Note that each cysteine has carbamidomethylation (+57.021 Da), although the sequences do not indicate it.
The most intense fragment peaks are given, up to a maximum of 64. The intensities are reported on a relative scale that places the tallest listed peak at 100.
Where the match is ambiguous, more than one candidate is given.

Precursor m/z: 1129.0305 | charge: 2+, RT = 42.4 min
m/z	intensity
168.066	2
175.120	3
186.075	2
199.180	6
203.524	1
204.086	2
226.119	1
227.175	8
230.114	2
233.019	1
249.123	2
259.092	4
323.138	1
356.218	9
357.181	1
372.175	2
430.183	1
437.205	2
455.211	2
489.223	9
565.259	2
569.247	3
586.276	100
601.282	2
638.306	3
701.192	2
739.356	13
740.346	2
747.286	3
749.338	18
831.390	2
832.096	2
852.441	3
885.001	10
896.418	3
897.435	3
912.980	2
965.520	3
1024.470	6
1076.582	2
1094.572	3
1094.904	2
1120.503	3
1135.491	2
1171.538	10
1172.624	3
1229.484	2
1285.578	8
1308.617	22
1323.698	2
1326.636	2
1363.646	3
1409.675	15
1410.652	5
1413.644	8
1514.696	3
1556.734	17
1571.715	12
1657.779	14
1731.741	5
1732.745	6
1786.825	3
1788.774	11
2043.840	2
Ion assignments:
  175.120 y1
  199.180 a2
  227.175 b2
  230.114 internal TGA
  356.218 b3
  489.223 y4
  569.247 y5-NH3
  586.276 y5
  749.338 y6
  896.418 y7
  1024.470 y8
  1120.503 precursor-NH3++
  1171.538 y9
  1285.578 y10
  1413.644 y12
  1514.696 y13
  1571.715 y14
  1731.741 y15
  1732.745 y15 13C
  1788.774 y16
Peptide call: LLELGCGTGANFQFYPPGCR (99%)
Calculated mass: 2256.0456 Da | Precursor error: +0.4 ppm | Cleavages seen: 15 of 19 | Taxon: Homo sapiens | Residues the ladder does not order: G9-A10, P17-C19

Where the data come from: The specimen is from Homo sapiens. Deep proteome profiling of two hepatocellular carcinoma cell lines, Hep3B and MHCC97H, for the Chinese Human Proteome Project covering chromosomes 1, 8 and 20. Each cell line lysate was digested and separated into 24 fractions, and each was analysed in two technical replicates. Sample conditions: run type: fraction series; strain: Hep3B; material: cells; health: hepatocellular carcinoma; method: Q Exactive, data-dependent LC-MS/MS; fraction: fraction 17. The peptide ions were fragmented by HCD.